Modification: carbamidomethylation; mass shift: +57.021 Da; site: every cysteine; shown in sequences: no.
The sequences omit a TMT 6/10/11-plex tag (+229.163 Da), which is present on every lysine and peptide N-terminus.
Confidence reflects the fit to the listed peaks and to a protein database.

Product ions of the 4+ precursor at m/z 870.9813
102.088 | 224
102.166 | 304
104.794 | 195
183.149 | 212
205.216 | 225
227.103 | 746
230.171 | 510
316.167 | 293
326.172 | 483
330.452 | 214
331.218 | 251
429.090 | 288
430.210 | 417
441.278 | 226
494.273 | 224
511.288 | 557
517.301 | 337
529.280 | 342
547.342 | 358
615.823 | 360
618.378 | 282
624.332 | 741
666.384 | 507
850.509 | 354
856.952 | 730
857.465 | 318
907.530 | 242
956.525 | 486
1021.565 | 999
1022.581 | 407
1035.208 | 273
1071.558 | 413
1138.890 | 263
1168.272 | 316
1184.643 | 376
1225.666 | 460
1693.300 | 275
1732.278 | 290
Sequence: HIADLAGNPEVILPVPAFNVIN(+0.98)GGSHAGNK (good)
Formula: C151[13C]8H252N40[15N]2O45 | Monoisotopic mass: 3479.8931 Da | Mass error: +0.9 ppm | Share of listed intensity explained: 63% | Bond coverage: 11 of 29 | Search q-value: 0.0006
Ions assigned: internal-PE at 227.103, cleaved tag at 230.171, internal-PAF at 316.167, internal-PEV at 326.172, internal-PAFN at 430.210, b8++ at 511.288, internal-PAFNV at 529.280, y3 at 547.342, b10-NH3++ at 615.823, y4 at 618.378, b10++ at 624.332, b4 at 666.384, b6 at 850.509, y15++ at 856.952, b7 at 907.530, y8 at 956.525, b8 at 1021.565, y9 at 1071.558, y10 at 1184.643

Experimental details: The sample was taken from Rattus norvegicus. Experimental condition: strain: INS-1E; material: cell lysate; medium: Krebs-Ringer bicarbonate HEPES buffer; multiplexed conditions: high glucose 16.7 mM and low glucose 2.5 mM at 5, 30 and 60 min. Proteolysis was carried out with trypsin. Instrument used: LTQ Orbitrap Elite.